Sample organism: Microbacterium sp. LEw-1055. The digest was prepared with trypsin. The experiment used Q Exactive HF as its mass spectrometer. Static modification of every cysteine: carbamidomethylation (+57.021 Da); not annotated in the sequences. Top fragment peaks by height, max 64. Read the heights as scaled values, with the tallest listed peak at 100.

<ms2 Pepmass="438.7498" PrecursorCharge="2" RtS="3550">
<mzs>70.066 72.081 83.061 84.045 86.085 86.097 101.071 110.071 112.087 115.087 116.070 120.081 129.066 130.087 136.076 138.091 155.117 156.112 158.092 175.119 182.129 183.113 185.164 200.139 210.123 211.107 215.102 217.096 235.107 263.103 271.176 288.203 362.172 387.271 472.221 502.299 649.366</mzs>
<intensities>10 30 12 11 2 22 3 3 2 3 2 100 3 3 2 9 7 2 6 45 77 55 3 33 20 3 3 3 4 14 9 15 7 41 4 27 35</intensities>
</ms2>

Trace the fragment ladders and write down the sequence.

At charge 2+, a precursor m/z of 438.7498 gives a neutral mass of 875.485 Da.

From the C-terminus, the y series, with water plus one proton (19.018) as its origin:
y1 175.119: +156.101 = R
y2 288.203: +113.084 = L/I
y3 387.271: +99.068 = V
y4 502.299: +115.028 = D
y5 649.366: +147.067 = F
Intact peptide (MH+) less the final y ion: 227.13 = a gap that fits A + R, or L/I + N, or Q + V (order open)

That gives <gap 227.13>FDVLR; these steps do not settle the rest. L = Leu or Ile.

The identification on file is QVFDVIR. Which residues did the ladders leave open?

The gap of 227.13 is QV, calculated 227.127.
Peptide mass: 875.487 Da (calculated).

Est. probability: 99%
What each peak is: imm(V) (72.081) | imm(Q-NH3) (84.045) | imm(L/I) (86.097) | a1 (101.071) | imm(R-NH3) (112.087) | imm(F) (120.081) | y1-NH3 (158.092) | y1 (175.119) | a2 (200.139) | b2-H2O (210.123) | b2-NH3 (211.107) | int. DV (215.102) | int. FD-CO (235.107) | int. FD (263.103) | y2-NH3 (271.176) | y2 (288.203) | int. VFD (362.172) | y3 (387.271) | b4-H2O (472.221) | y4 (502.299) | y5 (649.366)